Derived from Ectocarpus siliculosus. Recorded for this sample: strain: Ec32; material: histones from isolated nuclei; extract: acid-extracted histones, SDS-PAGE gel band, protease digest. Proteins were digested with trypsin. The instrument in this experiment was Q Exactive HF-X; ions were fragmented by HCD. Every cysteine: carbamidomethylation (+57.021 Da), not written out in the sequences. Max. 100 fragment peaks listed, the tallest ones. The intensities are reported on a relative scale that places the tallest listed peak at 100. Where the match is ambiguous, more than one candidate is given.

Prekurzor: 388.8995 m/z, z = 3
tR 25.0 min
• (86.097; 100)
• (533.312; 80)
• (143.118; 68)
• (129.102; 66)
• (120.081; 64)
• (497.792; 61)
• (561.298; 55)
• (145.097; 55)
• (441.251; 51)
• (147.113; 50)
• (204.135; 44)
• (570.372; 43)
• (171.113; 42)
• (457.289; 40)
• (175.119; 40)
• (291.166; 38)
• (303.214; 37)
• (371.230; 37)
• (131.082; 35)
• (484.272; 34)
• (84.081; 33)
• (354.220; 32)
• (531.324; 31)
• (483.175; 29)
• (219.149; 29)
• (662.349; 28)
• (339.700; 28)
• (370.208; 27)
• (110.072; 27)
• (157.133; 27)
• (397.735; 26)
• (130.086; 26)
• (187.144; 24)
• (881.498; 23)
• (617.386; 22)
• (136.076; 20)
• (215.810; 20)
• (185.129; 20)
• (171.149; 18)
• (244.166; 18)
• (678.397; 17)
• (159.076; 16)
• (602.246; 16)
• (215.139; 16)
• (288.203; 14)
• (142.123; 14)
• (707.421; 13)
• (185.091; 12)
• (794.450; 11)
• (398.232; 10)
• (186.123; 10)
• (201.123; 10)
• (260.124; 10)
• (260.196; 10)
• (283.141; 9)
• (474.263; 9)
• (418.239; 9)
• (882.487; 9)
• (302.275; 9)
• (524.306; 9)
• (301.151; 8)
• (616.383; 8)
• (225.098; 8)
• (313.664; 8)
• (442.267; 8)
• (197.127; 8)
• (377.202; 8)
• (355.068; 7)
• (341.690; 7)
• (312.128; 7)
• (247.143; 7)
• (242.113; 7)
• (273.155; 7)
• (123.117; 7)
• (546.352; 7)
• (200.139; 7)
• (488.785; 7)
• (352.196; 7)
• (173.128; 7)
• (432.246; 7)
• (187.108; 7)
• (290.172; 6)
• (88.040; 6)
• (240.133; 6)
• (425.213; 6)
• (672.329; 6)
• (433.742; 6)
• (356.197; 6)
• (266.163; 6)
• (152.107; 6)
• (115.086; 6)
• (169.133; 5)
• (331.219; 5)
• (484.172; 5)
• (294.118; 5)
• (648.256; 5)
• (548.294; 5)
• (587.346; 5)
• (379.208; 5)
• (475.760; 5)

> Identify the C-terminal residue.
The residue is lysine (K).

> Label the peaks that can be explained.
147.113,y1
244.166,y2
457.289,y4
570.372,y5
354.220,y6++
397.735,y7++
881.498,y8
441.251,y8++
497.792,y9++
533.312,y10++
171.113,b2
371.230,b4
129.102,y1-H2O
130.086,y1-NH3
432.246,y8-H2O++
488.785,y9-H2O++
524.306,y10-H2O++
143.118,a2
294.118,int SSH-H2O
312.128,int SSH
425.213,int LSSH
84.081,immonium K-NH3
86.097,immonium L/I
110.072,immonium H

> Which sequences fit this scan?
VALSSHLGRPK
Probability: 0.99

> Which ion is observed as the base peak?
Ion: immonium L/I. m/z: 86.097. Corresponds to the immonium ion of leucine or isoleucine.

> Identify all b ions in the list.
b2 and b4.

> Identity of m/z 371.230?
The signal at m/z 371.230 corresponds to b4, namely the first 4 residues (VALS), charge 1+.

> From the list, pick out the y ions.
y1, y2, y4, y5, y6, y7, y8, y9 and y10.